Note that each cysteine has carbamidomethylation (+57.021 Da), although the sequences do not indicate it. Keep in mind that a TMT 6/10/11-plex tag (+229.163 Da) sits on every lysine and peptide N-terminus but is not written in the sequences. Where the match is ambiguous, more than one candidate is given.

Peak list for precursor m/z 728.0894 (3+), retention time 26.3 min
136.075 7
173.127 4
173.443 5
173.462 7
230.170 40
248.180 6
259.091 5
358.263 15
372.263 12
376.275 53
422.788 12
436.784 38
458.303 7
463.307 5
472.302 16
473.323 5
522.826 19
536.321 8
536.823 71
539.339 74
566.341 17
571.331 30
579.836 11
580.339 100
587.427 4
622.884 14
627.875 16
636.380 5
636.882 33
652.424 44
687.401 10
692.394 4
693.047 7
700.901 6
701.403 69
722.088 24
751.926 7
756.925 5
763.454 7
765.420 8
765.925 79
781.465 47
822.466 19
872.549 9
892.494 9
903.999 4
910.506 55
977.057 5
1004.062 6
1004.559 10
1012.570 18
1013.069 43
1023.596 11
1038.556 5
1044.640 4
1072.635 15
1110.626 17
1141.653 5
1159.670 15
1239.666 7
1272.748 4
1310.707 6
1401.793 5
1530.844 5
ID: KGVEAESIEELYK
Estimated confidence: near certain, 99%
Modified residues: only the fixed ones
Matched intensity: 79%
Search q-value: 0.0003
Measured neutral mass: 2181.246 Da
Order not shown by the fragments: G2-V3
Assigned peaks: immonium Y at 136.075; tag ion at 230.170; EE internal at 259.091; y1-18 at 358.263; b3(2+) at 372.263; y1 at 376.275; b4(2+) at 436.784; b5(2+) at 472.302; b6(2+) at 536.823; y2 at 539.339; b7-18(2+) at 571.331; b7(2+) at 580.339; b1 at 587.427; b8-18(2+) at 627.875; b8(2+) at 636.882; y3 at 652.424; b9-18(2+) at 692.394; b9(2+) at 701.403; precursor-18(3+) at 722.088; b10-18(2+) at 756.925; y4-18 at 763.454; b10(2+) at 765.925; y4 at 781.465; b11(2+) at 822.466; y5-18 at 892.494; b12(2+) at 903.999; y5 at 910.506; y6 at 1023.596; a6 at 1044.640; b6 at 1072.635; y7 at 1110.626; b7-18 at 1141.653; b7 at 1159.670; y8 at 1239.666; b8 at 1272.748; y9 at 1310.707; b9 at 1401.793; b10 at 1530.844

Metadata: Material from Arabidopsis thaliana was analysed. Conditions of this sample: material: seedling. Peptides were produced with trypsin as the protease. Run on Q Exactive, fragmented with HCD.